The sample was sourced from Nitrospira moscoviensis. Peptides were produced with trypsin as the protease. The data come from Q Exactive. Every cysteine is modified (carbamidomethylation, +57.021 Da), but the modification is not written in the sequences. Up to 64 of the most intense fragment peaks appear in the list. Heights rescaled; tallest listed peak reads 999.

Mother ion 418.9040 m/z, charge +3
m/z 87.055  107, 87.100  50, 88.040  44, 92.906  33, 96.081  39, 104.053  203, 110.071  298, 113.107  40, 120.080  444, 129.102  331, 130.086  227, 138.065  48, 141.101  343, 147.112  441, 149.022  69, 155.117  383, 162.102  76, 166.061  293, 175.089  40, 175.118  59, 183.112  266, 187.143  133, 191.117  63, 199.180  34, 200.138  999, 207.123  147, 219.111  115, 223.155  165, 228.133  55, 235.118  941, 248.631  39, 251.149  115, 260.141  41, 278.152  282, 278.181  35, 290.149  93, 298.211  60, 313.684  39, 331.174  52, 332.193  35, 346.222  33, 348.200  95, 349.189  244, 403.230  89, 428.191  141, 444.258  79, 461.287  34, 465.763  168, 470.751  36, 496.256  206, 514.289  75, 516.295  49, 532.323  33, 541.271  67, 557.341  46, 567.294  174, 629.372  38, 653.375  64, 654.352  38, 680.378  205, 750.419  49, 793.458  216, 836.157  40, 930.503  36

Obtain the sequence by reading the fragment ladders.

For precursor m/z 418.9040 and charge 3+: neutral mass 1253.690 Da.

Starting from water plus a proton (19.018), the y series reads from the C-terminus:
y1 147.112: +128.094 = K
y2 278.152: +131.040 = M
y3 349.189: +71.037 = A
y4 496.256: +147.067 = F
y5 567.294: +71.038 = A
y6 680.378: +113.084 = L/I
y7 793.458: +113.080 = L/I
Step from the last y ion to MH+: 461.24 = an unassigned stretch

Together the steps give [461.24]LLAFAMK, with each open stretch written as its mass. L = Leu or Ile.

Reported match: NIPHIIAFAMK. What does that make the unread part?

The gap of 461.24 is NIPH, calculated 461.239.
Whole peptide: calculated 1253.695 Da, measured 1253.690.

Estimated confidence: high
Annotated peaks: {"a1": 87.055, "immonium M": 104.053, "immonium H": 110.071, "immonium F": 120.080, "y1-H2O": 129.102, "y1-NH3": 130.086, "y1": 147.112, "int AF-CO": 191.117, "a2": 200.138, "int PH-CO": 207.123, "int AF": 219.111, "int HI-CO": 223.155, "b2": 228.133, "int PH": 235.118, "y4++": 248.631, "int HI": 251.149, "y2-H2O": 260.141, "y2": 278.152, "int AFA": 290.149, "int IIA": 298.211, "int IAF": 332.193, "int IPH": 348.200, "y3": 349.189, "int IAFA": 403.230, "int IPHI": 461.287, "y8++": 465.763, "y4": 496.256, "y9++": 514.289, "int PHIIA": 532.323, "y5": 567.294, "y6": 680.378, "y7": 793.458}